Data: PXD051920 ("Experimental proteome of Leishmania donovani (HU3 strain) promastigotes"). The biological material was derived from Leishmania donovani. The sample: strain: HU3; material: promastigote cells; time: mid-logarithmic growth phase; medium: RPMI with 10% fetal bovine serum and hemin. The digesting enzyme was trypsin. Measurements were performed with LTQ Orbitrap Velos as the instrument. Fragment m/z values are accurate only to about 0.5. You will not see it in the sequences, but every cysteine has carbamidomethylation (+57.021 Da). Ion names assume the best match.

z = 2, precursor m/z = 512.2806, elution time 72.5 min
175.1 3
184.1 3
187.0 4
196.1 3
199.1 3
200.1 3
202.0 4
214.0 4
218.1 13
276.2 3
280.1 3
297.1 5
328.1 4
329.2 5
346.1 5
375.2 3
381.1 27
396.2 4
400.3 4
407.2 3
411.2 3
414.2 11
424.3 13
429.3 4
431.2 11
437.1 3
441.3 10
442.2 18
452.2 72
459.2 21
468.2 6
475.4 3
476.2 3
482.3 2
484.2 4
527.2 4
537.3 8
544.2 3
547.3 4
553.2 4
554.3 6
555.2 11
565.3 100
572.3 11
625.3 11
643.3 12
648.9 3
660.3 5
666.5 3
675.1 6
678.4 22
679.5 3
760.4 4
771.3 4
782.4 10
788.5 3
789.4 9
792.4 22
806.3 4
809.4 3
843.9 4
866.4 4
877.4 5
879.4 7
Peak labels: 218.1 (y2 +AK) | 381.1 (y3 +Y) | 452.2 (y4 +A) | 565.3 (y5 +I) | 678.4 (y6 +L) | 792.4 (y7 +N) | 879.4 (y8 +S) | 346.1 (b4) | 459.2 (b5 +L) | 572.3 (b6 +I) | 643.3 (b7 +A) | 806.3 (b8 +Y) | 877.4 (b9 +A) | 200.1 (y2-H2O) | 547.3 (y5-H2O) | 660.3 (y6-H2O) | 214.0 (b3-H2O) | 328.1 (b4-H2O) | 329.2 (b4-NH3) | 441.3 (b5-H2O) | 442.2 (b5-NH3) | 554.3 (b6-H2O) | 555.2 (b6-NH3) | 625.3 (b7-H2O) | 789.4 (b8-NH3) | 431.2 (a5 or y8-H2O^2+) | 679.5 (y6 iso1)
Match: SGSNLIAYAK (near certain)
Modifications: none | Mass error: +6.8 ppm | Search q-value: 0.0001 | Protein match: Glycerol-3-phosphate dehydrogenase [NAD(+)] (CGC20_35835, A0A3S7WR51) | Protein's organism: Leishmania donovani | Neutral mass: 1022.547 Da